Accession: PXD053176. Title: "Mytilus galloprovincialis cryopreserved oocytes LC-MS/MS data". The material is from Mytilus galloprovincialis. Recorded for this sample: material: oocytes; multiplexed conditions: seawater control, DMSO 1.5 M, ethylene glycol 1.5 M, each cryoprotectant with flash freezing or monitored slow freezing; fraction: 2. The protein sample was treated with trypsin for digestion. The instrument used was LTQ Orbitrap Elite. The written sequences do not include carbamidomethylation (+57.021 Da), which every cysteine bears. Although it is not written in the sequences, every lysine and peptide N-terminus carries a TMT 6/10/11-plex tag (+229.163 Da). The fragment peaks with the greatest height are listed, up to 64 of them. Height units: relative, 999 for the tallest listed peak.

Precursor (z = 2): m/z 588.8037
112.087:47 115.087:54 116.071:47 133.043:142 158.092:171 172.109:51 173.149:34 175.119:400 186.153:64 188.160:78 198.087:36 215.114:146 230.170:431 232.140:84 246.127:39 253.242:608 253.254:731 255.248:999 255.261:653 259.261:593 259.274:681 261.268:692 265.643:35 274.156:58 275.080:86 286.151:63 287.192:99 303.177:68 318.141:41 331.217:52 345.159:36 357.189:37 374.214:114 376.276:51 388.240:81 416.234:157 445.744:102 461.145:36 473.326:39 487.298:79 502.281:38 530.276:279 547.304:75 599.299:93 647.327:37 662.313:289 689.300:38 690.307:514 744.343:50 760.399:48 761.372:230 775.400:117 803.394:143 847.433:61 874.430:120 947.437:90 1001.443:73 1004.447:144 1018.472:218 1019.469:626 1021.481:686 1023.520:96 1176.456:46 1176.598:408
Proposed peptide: GENCIAAGR (high)
Molecular formula: C44[13C]4H82N15[15N]O16S
Mass error: +0.7 ppm
Explained intensity: 35%
Bond coverage: 8 of 8
Taxon: Mytilus galloprovincialis
Measured neutral mass: 1175.593 Da
Order not fixed by the main ion series: none
Fragment ions:
112.087 47 imm R-NH3
115.087 54 ?
116.071 47 ?
133.043 142 imm C(cam)
158.092 171 y1-NH3
172.109 51 ?
173.149 34 ?
175.119 400 y1
186.153 64 ?
188.160 78 ?
198.087 36 ?
215.114 146 y2-NH3
230.170 431 intact tag
232.140 84 y2
246.127 39 ?
253.242 608 ?
253.254 731 ?
255.248 999 ?
255.261 653 ?
259.261 593 ?
259.274 681 ?
261.268 692 ?
265.643 35 ?
274.156 58 ?
275.080 86 ?
286.151 63 y3-NH3
287.192 99 b1
303.177 68 y3
318.141 41 ?
331.217 52 ?
345.159 36 int CIA
357.189 37 y4-NH3
374.214 114 y4
376.276 51 ?
388.240 81 a2
416.234 157 b2
445.744 102 ?
461.145 36 ?
473.326 39 ?
487.298 79 y5
502.281 38 a3
530.276 279 b3
547.304 75 ?
599.299 93 ?
647.327 37 y6
662.313 289 a4
689.300 38 ?
690.307 514 b4
744.343 50 y7-NH3
760.399 48 ?
761.372 230 y7
775.400 117 a5
803.394 143 b5
847.433 61 ?
874.430 120 b6
947.437 90 ?
1001.443 73 ?
1004.447 144 ?
1018.472 218 ?
1019.469 626 ?
1021.481 686 ?
1023.520 96 ?
1176.456 46 ?
1176.598 408 precursor